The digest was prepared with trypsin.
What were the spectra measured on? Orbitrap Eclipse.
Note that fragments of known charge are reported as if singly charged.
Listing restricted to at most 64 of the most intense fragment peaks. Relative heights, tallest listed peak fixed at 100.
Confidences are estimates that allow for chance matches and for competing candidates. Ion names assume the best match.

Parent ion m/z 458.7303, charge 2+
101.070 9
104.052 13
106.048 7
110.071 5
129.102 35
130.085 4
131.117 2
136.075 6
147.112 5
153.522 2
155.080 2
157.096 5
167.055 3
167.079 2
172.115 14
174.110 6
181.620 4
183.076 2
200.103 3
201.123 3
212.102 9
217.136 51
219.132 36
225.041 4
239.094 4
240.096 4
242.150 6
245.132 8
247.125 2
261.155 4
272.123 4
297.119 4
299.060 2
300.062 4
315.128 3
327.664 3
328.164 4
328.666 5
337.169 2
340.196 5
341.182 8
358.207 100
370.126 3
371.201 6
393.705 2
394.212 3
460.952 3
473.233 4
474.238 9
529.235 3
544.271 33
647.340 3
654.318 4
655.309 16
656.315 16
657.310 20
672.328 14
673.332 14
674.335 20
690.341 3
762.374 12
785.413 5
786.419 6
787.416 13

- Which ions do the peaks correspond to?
  y1 +K at 147.112 | y2 +N at 261.155 | y3 +P at 358.207 | y4 +D at 473.233 | y5 +A at 544.271 | y6 +Q at 672.328 | y7 +L at 785.413 | b2 +ML at 245.132 | y1-H2O at 129.102 | y1-NH3 at 130.085 | y3-H2O at 340.196 | y3-NH3 at 341.182 | y6-H2O at 654.318 | y6-NH3 at 655.309 | y6-H2O 2+ at 327.664 | a2 at 217.136 | internal QA at 200.103 | internal PN at 212.102 | internal LQ at 242.150 | internal QAD at 315.128 | imm(Q) at 101.070 | imm(M) at 104.052

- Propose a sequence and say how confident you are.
  MLQADPNK
Conf.: 99%